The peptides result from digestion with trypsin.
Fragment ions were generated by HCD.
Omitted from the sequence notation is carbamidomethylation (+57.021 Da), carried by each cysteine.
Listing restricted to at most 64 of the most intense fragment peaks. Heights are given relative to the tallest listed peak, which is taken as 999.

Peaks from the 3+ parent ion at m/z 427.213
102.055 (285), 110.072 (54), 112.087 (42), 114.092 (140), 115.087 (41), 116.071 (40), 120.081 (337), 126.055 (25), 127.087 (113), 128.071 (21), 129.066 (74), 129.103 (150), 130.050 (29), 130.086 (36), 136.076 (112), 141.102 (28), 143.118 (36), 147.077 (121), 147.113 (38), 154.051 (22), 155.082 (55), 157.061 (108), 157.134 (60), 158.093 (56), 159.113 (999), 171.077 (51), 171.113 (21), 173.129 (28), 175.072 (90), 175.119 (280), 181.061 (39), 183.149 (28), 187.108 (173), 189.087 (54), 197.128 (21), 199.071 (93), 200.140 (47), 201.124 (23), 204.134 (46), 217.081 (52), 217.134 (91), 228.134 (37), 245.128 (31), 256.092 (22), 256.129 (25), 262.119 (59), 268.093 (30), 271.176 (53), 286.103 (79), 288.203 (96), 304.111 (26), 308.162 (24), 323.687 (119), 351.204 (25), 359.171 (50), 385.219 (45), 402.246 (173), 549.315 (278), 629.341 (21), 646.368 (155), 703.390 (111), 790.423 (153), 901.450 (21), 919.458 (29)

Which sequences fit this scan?
SVSSESGPFNLR
Conf.: high, 99%

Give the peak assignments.
ion	m/z
y1	175.119
y2	288.203
y3	402.246
y4	549.315
y5	646.368
y5(2+)	323.687
y6	703.390
y7	790.423
y8	919.458
b2	187.108
y1-NH3	158.093
y2-NH3	271.176
y3-NH3	385.219
y5-NH3	629.341
y8-H2O	901.450
b3-H2O	256.129
a2	159.113
GP-CO internal	127.087
SS-CO internal	147.077
GP internal	155.082
SS-H2O internal	157.061
SS internal	175.072
SE-CO internal	189.087
SE-H2O internal	199.071
NL-CO internal	200.140
SE internal	217.081
PF-CO internal	217.134
NL internal	228.134
PF internal	245.128
FN internal	262.119
PFN internal	359.171
imm. E	102.055
imm. R-NH3	112.087
imm. F	120.081